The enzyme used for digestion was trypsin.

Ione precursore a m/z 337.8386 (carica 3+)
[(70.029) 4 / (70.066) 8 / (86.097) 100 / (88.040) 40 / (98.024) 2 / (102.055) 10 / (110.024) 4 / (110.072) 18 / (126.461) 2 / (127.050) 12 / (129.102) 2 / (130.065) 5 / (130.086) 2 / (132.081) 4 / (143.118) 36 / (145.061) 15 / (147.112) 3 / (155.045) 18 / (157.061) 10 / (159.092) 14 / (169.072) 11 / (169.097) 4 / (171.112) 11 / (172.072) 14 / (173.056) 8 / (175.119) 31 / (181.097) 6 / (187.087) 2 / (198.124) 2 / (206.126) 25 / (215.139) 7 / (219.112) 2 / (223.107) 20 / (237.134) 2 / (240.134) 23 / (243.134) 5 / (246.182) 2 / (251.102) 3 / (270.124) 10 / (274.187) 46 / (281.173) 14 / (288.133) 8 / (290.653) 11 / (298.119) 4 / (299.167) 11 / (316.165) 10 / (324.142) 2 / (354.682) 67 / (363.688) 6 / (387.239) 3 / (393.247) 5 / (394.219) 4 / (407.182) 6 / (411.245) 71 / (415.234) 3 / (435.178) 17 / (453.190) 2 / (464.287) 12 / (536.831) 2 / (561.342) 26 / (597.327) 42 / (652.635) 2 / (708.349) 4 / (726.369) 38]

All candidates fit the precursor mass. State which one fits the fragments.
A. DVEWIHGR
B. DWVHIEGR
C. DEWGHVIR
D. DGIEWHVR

Option D. Looking at matched b and y ions, we get 1 for A, 2 for B, 1 for C and 9 for D.

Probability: 0.99
Peak identities: {"86.097": "Imm-L/I", "88.040": "a1", "102.055": "Imm-E", "110.072": "Imm-H", "143.118": "internal GI-CO", "145.061": "a2", "155.045": "b2-H2O", "159.092": "Imm-W", "171.112": "internal GI", "173.056": "b2", "175.119": "y1", "206.126": "y3++", "215.139": "internal IE-CO", "237.134": "internal HV", "243.134": "internal IE", "274.187": "y2", "290.653": "y4-NH3++", "299.167": "y4++", "354.682": "y5-H2O++", "363.688": "y5++", "394.219": "y3-NH3", "411.245": "y3", "435.178": "internal EWH-H2O", "453.190": "internal EWH", "597.327": "y4", "726.369": "y5"}